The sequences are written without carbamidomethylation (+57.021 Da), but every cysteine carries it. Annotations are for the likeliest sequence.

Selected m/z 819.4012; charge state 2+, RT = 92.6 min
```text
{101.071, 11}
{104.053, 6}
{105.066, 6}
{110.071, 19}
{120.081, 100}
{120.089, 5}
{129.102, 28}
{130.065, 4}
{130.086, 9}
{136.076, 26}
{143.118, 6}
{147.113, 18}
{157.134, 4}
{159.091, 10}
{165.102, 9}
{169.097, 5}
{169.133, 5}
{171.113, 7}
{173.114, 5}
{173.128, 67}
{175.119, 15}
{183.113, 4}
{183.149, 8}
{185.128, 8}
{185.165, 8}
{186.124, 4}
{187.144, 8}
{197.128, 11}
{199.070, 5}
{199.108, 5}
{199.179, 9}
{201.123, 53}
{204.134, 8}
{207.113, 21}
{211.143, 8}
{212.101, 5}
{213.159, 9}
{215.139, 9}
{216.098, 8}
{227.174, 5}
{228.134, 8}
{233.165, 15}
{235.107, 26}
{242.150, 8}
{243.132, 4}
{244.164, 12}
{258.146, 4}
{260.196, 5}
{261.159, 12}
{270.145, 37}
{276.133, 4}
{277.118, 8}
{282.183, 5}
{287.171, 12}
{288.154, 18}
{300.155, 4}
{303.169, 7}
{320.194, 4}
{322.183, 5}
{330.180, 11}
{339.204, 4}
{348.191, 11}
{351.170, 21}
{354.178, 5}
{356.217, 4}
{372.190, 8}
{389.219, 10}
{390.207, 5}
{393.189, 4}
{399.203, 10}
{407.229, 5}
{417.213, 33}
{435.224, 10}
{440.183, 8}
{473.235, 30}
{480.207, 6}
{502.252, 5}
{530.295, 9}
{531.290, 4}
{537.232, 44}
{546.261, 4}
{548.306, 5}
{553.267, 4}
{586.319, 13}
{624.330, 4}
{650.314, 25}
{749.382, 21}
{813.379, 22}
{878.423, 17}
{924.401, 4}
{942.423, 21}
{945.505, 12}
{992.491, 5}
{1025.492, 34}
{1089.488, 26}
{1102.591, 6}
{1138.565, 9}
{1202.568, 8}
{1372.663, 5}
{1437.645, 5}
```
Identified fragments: 147.113 [y1], 204.134 [y2], 351.170 [y3], 480.207 [y4], 537.232 [y5], 650.314 [y6], 813.379 [y7], 942.423 [y8], 1089.488 [y9], 1202.568 [y10], 201.123 [b2], 288.154 [b3], 435.224 [b4], 548.306 [b5], 129.102 [y1-H2O], 130.086 [y1-NH3], 186.124 [y2-H2O], 287.171 [y3-CH4SO], 473.235 [y5-CH4SO], 586.319 [y6-CH4SO], 749.382 [y7-CH4SO], 878.423 [y8-CH4SO], 924.401 [y8-H2O], 1025.492 [y9-CH4SO], 183.113 [b2-H2O], 270.145 [b3-H2O], 417.213 [b4-H2O], 530.295 [b5-H2O], 173.128 [a2], 407.229 [a4], 143.118 [internal IG-CO], 171.113 [internal IG], 207.113 [internal SF-CO], 233.165 [internal FL-CO], 235.107 [internal SF], 261.159 [internal FL], 277.118 [internal FE], 300.155 [internal IGE], 330.180 [internal LSF-H2O], 348.191 [internal LSF], 440.183 [internal FEY], 553.267 [internal LFEY], 104.053 [imm(M)], 120.081 [imm(F)], 136.076 [imm(Y)]
Peptide: SLSFLFEYIGEM(+15.99)GK as its M+1 isotope
Estimated confidence: 0.90
Other possibilities: KPNCFELYIPDNK (prob. 0.05)
Different peptides fit this precursor.
PTMs: oxidation on M12
Formula: C76H113N15O23S
Calculated monoisotopic mass: 1635.7854 Da
Matched intensity: 70%
Measured neutral mass: 1636.788 Da (M+1 peak)
Order taken from the database: S1-L2

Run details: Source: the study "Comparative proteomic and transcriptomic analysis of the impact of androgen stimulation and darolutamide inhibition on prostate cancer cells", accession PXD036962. Species: Homo sapiens. Experimental condition: strain: VCaP; material: prostate cancer cell line. Enzymatic digestion was performed using trypsin. Instrument: Q Exactive Plus, HCD.